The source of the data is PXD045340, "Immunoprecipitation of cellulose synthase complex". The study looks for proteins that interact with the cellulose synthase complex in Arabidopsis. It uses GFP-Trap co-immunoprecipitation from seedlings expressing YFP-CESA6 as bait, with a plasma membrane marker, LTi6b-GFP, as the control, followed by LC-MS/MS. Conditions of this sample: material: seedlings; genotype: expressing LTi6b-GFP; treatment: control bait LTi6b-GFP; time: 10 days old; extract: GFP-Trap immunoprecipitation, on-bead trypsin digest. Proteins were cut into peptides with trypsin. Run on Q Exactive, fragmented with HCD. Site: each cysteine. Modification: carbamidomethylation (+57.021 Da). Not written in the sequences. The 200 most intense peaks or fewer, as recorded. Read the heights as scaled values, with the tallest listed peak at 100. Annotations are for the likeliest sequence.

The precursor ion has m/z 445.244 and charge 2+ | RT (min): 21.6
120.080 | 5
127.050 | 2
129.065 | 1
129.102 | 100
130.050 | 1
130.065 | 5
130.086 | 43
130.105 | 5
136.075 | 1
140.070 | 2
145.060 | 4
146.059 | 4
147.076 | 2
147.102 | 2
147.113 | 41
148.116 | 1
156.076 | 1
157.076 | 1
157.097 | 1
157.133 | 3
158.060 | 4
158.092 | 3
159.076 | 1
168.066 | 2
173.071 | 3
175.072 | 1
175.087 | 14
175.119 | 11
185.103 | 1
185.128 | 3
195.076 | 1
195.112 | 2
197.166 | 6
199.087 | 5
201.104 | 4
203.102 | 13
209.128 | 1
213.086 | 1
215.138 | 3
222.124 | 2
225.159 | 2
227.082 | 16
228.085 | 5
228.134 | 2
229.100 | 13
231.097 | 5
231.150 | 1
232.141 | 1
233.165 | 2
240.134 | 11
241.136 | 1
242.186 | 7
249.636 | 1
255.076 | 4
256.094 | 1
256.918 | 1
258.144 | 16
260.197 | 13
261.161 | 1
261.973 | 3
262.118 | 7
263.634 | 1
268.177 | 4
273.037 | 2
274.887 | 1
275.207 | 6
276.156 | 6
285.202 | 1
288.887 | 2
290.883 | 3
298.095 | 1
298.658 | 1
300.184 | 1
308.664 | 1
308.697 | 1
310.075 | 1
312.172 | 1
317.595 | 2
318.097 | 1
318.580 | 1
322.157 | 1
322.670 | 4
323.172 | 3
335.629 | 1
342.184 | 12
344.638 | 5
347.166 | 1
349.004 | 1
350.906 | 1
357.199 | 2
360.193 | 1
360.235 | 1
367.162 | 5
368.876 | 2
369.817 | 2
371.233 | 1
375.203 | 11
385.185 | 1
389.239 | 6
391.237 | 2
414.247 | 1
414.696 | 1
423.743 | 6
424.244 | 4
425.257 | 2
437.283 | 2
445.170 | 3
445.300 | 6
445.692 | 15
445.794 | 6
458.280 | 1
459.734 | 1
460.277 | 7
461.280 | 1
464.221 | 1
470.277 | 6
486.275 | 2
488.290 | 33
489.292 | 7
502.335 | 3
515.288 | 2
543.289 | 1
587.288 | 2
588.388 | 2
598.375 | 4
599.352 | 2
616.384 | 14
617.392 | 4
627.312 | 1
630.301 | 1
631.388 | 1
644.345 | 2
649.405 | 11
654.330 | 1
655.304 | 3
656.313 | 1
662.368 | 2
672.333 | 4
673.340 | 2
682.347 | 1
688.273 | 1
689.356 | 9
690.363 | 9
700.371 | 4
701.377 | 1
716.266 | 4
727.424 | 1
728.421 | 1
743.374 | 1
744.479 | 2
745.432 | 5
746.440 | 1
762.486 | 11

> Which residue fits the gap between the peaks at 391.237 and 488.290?
The difference is 97.053, which corresponds to proline (P), residue mass 97.053.

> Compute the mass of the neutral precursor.
Multiplying (m/z − 1.00728) by 2 gives a neutral mass of 888.473 Da.

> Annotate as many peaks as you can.
147.113 y1 +K | 260.197 y2 +L | 391.237 y3 +M | 488.290 y4 +P | 616.384 y5 +K | 308.697 y5^2 | 745.432 y6 +E | 145.060 b1 +(+43.01)-T | 743.374 b6 | 129.102 y1-H2O | 130.086 y1-NH3 | 242.186 y2-H2O | 470.277 y4-H2O | 599.352 y5-NH3 | 300.184 y5-NH3^2 | 727.424 y6-H2O | 256.094 b2-H2O | 342.184 PML internal | 148.116 y1 iso1 | 489.292 y4 iso1 | 617.392 y5 iso1 | 728.421 y6-H2O iso1 | 746.440 y6 iso1

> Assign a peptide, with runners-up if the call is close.
(+43.01)-TEKPMLK
Reliability: 90%

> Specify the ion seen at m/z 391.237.
Ion y3 is the peak at m/z 391.237: the last 3 residues (MLK), charge 1+.

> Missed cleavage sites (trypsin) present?
No site was missed.

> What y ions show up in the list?
y1, y2, y3, y4, y5 and y6.